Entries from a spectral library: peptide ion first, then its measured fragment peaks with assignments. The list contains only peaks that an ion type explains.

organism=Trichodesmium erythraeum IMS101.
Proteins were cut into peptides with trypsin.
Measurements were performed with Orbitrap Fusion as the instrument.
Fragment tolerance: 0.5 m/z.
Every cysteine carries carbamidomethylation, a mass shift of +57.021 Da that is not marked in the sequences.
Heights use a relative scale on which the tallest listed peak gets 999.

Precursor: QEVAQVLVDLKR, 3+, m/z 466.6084
175.11 | 797 [y1]
303.18 | 672 [y2]
339.10 | 172 [b3-H2O]
340.15 | 266 [b3-NH3]
357.17 | 323 [b3]
372.14 | 205 [y6²⁺]
410.15 | 230 [b4-H2O]
411.17 | 404 [b4-NH3]
416.24 | 553 [y3]
417.20 | 201 [y3 13C]
428.18 | 400 [b4]
514.26 | 244 [y4-NH3]
531.30 | 999 [y4]
532.32 | 168 [y4 13C]
538.22 | 575 [b5-H2O]
630.35 | 895 [y5]
631.36 | 407 [y5 13C]
637.26 | 239 [b6-H2O]
743.41 | 791 [y6]
842.51 | 374 [y7]
Certainty: 99%